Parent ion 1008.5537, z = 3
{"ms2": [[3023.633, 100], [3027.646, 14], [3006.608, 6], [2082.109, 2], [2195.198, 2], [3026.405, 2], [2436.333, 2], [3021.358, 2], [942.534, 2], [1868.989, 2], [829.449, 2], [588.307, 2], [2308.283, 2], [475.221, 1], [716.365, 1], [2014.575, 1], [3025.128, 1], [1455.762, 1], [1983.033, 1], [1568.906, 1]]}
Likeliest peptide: TIEDLRNKILTATVDNANVLLQIDNAR - high
Calculated mass: 3022.6411 Da; Intensity explained: 82%; Bonds covered: 8 of 26; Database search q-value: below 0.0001; From protein: Keratin, type I cytoskeletal 14 (KRT14, P02533); Location: 168-194; Protein's organism: Homo sapiens; Precursor neutral mass: 3022.639 Da
Peak annotations: y4 at 475.22 | y5 at 588.31 | y6 at 716.37 | y7 at 829.45 | y8 at 942.53 | y13 at 1455.76 | b14 at 1568.91 | b17 at 1868.99 | b18 at 1983.03 | b19 at 2082.11 | b20 at 2195.20 | b21 at 2308.28 | b22 at 2436.33 | parent at 3023.63

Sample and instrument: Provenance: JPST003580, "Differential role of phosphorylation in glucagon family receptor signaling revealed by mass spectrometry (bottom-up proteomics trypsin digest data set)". Source organism: Homo sapiens. FreeStyle 293-F lysates; anti-FLAG (or streptavidin) enrichment on AssayMap Bravo; reduction, alkylation, trypsin/Lys-C digest; nanoElute C18 80 min gradient on timsTOF Pro, DDA-PASEF and DIA-PASEF; Mascot search and Skyline quantification. Conditions of this sample: strain: FreeStyle 293-F; material: cells; treatment: glucagon (1-29); dose: 1 µM; time: 10 min. Peptides were produced with trypsin as the protease.